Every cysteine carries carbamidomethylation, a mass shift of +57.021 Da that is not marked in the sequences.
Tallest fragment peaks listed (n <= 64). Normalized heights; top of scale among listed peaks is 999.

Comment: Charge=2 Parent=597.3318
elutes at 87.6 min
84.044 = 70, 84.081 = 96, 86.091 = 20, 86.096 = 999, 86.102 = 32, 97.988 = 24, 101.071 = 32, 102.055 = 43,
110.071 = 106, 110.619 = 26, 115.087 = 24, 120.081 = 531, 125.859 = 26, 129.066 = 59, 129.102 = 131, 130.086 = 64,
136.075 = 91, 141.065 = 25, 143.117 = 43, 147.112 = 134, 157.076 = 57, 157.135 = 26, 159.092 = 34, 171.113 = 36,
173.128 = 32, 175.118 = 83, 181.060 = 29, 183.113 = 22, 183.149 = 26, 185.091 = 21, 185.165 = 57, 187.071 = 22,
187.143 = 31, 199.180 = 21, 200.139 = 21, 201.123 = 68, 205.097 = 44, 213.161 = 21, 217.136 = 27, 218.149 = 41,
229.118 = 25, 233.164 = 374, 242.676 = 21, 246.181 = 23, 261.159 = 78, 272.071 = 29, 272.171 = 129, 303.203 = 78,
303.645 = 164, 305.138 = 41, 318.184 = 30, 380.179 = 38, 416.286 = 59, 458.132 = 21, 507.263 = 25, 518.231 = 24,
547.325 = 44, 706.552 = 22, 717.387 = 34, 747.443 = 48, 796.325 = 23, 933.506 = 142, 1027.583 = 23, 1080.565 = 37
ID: IFGESIMIGVK
Confidence: almost certain
PTMs: none
Formula: C55H92N12O15S
Theoretical neutral mass: 1192.6526 Da
Intensity explained: 67%
Cleavages seen: 9 of 10
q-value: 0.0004
Protein's organism: Homo sapiens
Residues the ladder does not order: S5-I6
Ion assignments:
84.044 → Imm-E-H2O
84.081 → Imm-K-NH3
86.096 → Imm-L/I
102.055 → Imm-E
120.081 → Imm-F
129.102 → y1-H2O
130.086 → y1-NH3
143.117 → internal IG-CO
147.112 → y1
171.113 → internal IG
173.128 → internal SI-CO
183.113 → internal SI-H2O
187.071 → internal GE
201.123 → internal SI
205.097 → internal FG
233.164 → a2
246.181 → y2
261.159 → b2
303.203 → y3
318.184 → b3
416.286 → y4
547.325 → y5
747.443 → y7
933.506 → y9
1080.565 → y10

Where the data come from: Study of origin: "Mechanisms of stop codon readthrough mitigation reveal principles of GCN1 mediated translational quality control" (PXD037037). Species in the dataset: Caenorhabditis elegans and Homo sapiens. Proteins were cut into peptides with trypsin. Tandem mass spectra were obtained on Q Exactive HF by means of HCD fragmentation.